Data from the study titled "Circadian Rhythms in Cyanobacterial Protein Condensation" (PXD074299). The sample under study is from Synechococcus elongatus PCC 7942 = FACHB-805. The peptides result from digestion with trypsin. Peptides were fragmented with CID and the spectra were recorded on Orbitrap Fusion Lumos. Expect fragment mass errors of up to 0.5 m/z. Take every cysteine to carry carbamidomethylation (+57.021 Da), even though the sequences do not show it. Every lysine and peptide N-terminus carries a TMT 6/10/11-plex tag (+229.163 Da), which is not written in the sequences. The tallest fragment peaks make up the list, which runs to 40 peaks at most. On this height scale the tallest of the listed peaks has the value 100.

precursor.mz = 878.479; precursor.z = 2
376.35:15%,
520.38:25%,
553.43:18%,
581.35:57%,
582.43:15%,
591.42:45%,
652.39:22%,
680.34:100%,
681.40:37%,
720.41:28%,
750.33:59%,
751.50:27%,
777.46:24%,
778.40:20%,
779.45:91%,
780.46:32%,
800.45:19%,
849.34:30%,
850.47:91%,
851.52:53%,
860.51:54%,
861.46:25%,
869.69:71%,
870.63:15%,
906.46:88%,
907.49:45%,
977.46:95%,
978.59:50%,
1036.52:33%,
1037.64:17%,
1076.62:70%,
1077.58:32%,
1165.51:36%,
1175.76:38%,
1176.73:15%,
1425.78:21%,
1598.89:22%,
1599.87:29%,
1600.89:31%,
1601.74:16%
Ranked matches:
1. TSYVVAGEEAGSK (99%)
Mods: only the fixed ones; Molecular formula: C71[13C]8H128N16[15N]2O26; Calculated monoisotopic mass: 1754.9456 Da; Bonds covered: 10 of 12; Precursor neutral mass: 1754.943 Da
Fragment ions: [(376.35, "y1"), (520.38, "y3"), (553.43, "a3"), (581.35, "b3"), (582.43, "b3+i"), (591.42, "y4"), (652.39, "a4"), (680.34, "b4"), (681.40, "b4+i"), (720.41, "y5"), (779.45, "b5"), (780.46, "b5+i"), (849.34, "y6"), (850.47, "b6"), (851.52, "b6+i"), (869.69, "p-18^2"), (906.46, "y7"), (977.46, "y8"), (978.59, "y8+i"), (1036.52, "b8"), (1037.64, "b8+i"), (1076.62, "y9"), (1077.58, "y9+i"), (1165.51, "b9"), (1175.76, "y10"), (1176.73, "y10+i"), (1425.78, "y12")]